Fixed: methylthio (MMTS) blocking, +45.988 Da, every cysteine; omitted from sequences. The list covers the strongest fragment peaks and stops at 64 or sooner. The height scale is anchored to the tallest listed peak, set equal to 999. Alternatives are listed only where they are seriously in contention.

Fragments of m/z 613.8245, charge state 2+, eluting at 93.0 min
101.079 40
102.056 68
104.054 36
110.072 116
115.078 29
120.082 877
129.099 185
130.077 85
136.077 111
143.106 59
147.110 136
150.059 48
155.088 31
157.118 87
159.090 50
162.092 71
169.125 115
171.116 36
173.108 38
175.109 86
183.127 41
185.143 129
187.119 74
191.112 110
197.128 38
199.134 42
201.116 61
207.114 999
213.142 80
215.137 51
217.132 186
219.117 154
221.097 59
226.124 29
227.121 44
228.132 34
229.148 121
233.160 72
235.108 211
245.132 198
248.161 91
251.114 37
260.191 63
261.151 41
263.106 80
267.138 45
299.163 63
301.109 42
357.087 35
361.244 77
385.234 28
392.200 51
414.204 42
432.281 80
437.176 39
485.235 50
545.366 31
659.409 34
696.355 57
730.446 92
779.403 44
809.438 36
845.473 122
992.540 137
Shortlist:
1) SFFDANLALTK - 99%
Calculated monoisotopic mass: 1225.6343 Da; Precursor mass error: +0.1 ppm; Cleavages seen: 8 of 10; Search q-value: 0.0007; Precursor neutral mass: 1225.634 Da; Order not shown by the fragments: S1-F2, T10-K11
Identified fragments: 207.114 -> a2 | 120.082 -> F immonium | 235.108 -> b2 | 992.540 -> y9 | 845.473 -> y8 | 730.446 -> y7 | 248.161 -> y2 | 432.281 -> y4 | 361.244 -> y3 | 215.137 -> internal-LT | 197.128 -> internal-LT-18 | 659.409 -> y6 | 228.132 -> internal-NL | 545.366 -> y5

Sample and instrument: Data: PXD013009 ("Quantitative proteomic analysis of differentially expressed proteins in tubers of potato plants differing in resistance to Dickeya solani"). Sample origin: Solanum tuberosum. Experimental condition: material: tuber tissue. Proteins were subjected to digestion with trypsin. The spectra were recorded on Q Exactive.